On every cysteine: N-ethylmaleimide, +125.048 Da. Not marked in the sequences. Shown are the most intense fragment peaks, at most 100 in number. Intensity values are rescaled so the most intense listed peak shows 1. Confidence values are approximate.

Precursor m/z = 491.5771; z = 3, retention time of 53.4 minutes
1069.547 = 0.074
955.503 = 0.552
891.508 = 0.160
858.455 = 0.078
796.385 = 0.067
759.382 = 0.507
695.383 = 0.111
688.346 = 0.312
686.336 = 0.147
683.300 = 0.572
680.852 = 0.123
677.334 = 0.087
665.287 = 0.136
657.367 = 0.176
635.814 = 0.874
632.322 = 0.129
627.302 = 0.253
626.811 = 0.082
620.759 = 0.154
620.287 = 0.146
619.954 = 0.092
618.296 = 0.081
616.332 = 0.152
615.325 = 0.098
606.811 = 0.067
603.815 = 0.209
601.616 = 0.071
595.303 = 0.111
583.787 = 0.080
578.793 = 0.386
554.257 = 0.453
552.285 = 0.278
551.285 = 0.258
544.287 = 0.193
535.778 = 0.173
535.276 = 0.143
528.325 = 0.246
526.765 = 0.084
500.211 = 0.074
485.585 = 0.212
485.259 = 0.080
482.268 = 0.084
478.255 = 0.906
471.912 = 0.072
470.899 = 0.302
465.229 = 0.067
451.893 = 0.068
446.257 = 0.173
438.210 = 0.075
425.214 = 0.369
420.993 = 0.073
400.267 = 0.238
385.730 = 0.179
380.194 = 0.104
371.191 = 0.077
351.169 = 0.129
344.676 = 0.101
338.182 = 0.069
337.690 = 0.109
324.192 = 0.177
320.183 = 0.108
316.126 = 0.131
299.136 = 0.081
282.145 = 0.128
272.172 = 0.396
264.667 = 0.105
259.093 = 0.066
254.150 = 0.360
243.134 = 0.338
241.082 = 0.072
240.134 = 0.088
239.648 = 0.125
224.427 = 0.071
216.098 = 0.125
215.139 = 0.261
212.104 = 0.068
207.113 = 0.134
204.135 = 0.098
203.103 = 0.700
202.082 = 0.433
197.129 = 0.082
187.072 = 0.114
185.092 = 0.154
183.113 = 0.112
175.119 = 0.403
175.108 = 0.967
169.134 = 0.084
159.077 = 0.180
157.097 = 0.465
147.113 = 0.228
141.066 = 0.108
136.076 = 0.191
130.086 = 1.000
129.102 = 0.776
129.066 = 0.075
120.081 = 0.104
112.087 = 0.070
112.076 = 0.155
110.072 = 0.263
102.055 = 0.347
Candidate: TTNSNPVAHSLM[Oxidation]GK [almost certain, 99%]
Mods: oxidation on M12; Elemental formula: C60H101N19O22S; Calculated mass: 1471.7089 Da; Error: +0.4 ppm; Share of listed intensity explained: 53%; Bonds covered: 12 of 13; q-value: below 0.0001; Protein match: Multifunctional protein r (r, P05990); Residues: 1905-1918; Organism: Drosophila melanogaster; Order not shown by the fragments: S10-L11
Marked peaks: 130.086 (y1-NH3) | 175.108 (a2) | 478.255 (y9 2+) | 635.814 (y12 2+) | 129.102 (y1-H2O) | 203.103 (b2) | 955.503 (y9) | 759.382 (y7) | 202.082 (int(NS)) | 578.793 (y11 2+) | 688.346 (y6) | 110.072 (immonium H) | 551.285 (y5) | 627.302 (y12-NH3 2+) | 147.113 (y1) | 603.815 (y12-CH4SO 2+) | 446.257 (y9-CH4SO 2+) | 535.778 (y10 2+ 13C) | 891.508 (y9-CH4SO) | 185.092 (b2-H2O) | 686.336 (y13 2+) | 535.276 (y10 2+) | 316.126 (int(NSN)) | 351.169 (y3) | 216.098 (int(TN)) | 695.383 (y7-CH4SO) | 380.194 (y7 2+) | 344.676 (y6 2+) | 204.135 (y2) | 677.334 (y13-H2O 2+) | 169.134 (int(PV-CO)) | 526.765 (y10-NH3 2+) | 197.129 (int(PV)) | 626.811 (y12-H2O 2+) | 299.136 (b3-H2O) | 858.455 (y8) | 371.191 (y7-H2O 2+) | 500.211 (b5-H2O) | 1069.547 (y10) | 338.182 (int(HSL)) | 212.104 (int(NP))

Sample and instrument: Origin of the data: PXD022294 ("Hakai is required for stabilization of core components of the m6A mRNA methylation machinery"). Sample origin: Drosophila melanogaster. Recorded for this sample: strain: S2R+; material: cells; genotype: control knockdown (lacZ dsRNA). Protein cleavage by trypsin. Fragmentation: HCD; instrument: Q Exactive Plus.